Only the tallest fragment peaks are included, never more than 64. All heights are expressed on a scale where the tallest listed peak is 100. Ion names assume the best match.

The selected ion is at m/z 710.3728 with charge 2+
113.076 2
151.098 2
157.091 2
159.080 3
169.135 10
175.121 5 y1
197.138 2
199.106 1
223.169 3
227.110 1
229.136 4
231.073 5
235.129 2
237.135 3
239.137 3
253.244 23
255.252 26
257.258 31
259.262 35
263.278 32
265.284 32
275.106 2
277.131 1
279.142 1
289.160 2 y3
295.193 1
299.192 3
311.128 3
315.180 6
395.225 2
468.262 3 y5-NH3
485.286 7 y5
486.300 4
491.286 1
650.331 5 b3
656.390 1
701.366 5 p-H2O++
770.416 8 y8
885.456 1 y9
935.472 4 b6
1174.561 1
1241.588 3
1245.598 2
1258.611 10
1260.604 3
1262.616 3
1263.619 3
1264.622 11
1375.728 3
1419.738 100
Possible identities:
1) [TMTpro]-TEDVGEPVGGR (90%)
Modifications: a TMTpro tag on the N-terminus; Theoretical neutral mass: 1418.7326 Da; Mass error: -1.1 ppm; Cleavages seen: 5 of 10; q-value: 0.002; Observed mass: 1418.731 Da; Order not shown by the fragments: T1-E2, V4-E6, P7-V8

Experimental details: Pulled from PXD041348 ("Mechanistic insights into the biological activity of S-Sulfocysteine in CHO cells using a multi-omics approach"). Sample source (organism): Cricetulus griseus. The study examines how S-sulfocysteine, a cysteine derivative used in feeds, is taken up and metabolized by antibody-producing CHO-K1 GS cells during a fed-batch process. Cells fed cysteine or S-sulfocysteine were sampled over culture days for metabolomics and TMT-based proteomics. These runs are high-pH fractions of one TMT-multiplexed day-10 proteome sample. Recorded for this sample: run type: fraction series; strain: CHO-K1 GS; material: cells; extract: tryptic peptides, high pH reversed-phase fraction; fraction: fraction 1. Protease: trypsin. Acquired on timsTOF Pro.